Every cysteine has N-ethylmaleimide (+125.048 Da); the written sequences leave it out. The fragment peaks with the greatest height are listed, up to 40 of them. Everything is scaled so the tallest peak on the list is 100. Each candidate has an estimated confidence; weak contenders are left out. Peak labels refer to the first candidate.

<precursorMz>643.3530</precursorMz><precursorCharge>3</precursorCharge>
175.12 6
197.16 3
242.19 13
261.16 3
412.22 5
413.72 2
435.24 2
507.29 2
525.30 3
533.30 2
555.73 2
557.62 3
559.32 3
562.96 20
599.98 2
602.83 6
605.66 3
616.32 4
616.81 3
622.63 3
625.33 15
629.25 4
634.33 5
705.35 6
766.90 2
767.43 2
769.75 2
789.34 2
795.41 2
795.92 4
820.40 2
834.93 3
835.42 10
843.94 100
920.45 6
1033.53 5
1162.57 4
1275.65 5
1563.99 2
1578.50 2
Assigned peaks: 843.94 (y15²⁺); 562.96 (y15³⁺); 242.19 (b2); 835.42 (y15-NH3²⁺); 175.12 (y1); 920.45 (y8); 705.35 (y6); 412.22 (internal-KPGE); 1275.65 (y11); 1033.53 (y9); 1162.57 (y10); 795.92 (y14²⁺ isotope); 834.93 (y15-H2O²⁺); 525.30 (b5); 605.66 (y16³⁺); 795.41 (y14²⁺); 507.29 (b5-H2O); 533.30 (y4); 766.90 (y13²⁺)
Putative peptide: LKPGEKIEITNGDETKR
Assignment confidence: confident
Other candidates: nothing close
Chemical formula: C82H142N24O29; Intensity explained: 73%; Bond coverage: 12 of 16; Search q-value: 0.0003; Observed mass: 1927.037 Da; Order not fixed by the main ion series: T10-N11, G12-D13, E14-K16

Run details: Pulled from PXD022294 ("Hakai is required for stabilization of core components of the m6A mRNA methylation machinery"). The sample is from Drosophila melanogaster. The sample: strain: S2R+; material: cells; genotype: control knockdown (lacZ dsRNA). Digest: trypsin. Fragmentation was carried out by HCD, with Q Exactive Plus as the instrument.